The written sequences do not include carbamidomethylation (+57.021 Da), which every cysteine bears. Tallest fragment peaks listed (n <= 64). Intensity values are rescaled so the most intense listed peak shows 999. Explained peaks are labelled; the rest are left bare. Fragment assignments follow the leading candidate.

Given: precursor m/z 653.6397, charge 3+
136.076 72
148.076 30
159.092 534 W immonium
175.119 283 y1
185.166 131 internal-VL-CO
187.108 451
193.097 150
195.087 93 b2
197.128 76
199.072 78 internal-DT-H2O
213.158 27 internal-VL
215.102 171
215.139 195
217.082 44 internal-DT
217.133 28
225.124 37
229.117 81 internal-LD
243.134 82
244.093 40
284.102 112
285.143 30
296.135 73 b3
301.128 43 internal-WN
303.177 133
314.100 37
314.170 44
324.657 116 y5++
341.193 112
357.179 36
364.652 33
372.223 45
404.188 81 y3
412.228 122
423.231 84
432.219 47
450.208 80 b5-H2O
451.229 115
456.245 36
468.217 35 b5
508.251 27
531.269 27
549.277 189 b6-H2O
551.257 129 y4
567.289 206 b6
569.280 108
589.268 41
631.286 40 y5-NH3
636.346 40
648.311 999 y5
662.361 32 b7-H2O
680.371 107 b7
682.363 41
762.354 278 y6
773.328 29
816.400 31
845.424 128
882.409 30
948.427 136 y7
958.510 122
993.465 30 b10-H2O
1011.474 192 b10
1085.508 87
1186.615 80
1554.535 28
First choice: GHTATVLDTDWNPFNDR
Conf.: near certain
Not ruled out: none
Modified residues: none | Theoretical neutral mass: 1957.8919 Da | Precursor error: +2.8 ppm | Backbone bonds with an ion: 11 of 16 | Neutral mass: 1957.897 Da | Stretches of unproven order: G1-H2, A4-T5, D8-D10, N15-D16

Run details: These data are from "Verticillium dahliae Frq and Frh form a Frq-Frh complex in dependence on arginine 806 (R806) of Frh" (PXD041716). Organism of origin: Verticillium dahliae JR2. The digestion used trypsin. Instrument for these spectra: Q Exactive HF. Processing: isotope clusters collapsed and converted to charge 1; other peaks left as measured.